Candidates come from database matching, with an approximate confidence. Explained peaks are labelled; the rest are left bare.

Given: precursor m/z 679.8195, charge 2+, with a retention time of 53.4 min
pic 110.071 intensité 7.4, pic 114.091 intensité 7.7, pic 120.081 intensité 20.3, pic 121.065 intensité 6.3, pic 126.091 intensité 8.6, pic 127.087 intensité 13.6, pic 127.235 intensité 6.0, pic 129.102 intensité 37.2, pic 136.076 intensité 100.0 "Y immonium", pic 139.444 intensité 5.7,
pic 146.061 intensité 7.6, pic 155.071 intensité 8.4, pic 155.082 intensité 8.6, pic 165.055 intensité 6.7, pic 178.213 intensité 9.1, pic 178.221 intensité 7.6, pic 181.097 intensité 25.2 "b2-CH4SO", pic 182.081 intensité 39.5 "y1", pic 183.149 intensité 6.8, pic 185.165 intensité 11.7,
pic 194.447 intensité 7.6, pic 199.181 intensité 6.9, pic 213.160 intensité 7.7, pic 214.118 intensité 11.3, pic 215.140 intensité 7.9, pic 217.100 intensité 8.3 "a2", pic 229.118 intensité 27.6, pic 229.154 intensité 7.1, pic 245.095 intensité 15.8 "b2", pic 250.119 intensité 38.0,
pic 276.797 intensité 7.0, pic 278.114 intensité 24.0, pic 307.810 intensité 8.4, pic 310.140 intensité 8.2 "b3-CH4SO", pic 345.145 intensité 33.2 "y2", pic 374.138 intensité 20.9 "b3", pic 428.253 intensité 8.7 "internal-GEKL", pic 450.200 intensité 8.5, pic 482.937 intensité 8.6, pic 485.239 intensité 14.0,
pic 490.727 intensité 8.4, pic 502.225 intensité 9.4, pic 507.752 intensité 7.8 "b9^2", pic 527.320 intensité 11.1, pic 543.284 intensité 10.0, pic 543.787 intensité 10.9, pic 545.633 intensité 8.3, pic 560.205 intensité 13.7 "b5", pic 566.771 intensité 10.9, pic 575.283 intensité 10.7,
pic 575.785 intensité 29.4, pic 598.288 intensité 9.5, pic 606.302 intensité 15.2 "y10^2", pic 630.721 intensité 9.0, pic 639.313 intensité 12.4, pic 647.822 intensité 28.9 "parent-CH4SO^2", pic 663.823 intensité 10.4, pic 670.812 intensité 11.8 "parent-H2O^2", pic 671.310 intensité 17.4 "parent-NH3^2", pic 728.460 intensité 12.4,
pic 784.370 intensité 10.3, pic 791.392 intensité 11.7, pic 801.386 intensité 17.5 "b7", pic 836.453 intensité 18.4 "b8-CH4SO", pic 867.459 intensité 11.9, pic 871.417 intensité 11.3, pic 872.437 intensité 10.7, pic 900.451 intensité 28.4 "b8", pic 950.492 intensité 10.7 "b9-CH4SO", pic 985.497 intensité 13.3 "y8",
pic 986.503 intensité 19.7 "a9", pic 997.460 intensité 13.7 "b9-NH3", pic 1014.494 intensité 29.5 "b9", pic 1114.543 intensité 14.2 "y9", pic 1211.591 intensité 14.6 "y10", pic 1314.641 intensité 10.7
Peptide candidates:
1) M(ox)PEGEKLVNYY - 99%
Elemental formula: C61H91N13O20S | Explained intensity: 47% | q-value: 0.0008 | Protein: TBC1 domain family member 9B (TBC1D9B, Q66K14) | Location: 150-160 | Organism: Homo sapiens | Precursor neutral mass: 1357.624 Da | Order not shown by the fragments: G4-E5, K6-L7

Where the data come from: Sample source (organism): Homo sapiens. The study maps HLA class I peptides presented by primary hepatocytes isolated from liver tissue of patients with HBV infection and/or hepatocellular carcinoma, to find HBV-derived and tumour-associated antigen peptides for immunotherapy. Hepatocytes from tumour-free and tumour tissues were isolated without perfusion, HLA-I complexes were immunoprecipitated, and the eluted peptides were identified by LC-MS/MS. Sample conditions: extract: HLA-I bound peptides (immunoprecipitation). The peptides under study were measured in the absence of a protease digestion step. Which instrument and fragmentation? Orbitrap Fusion Lumos and HCD.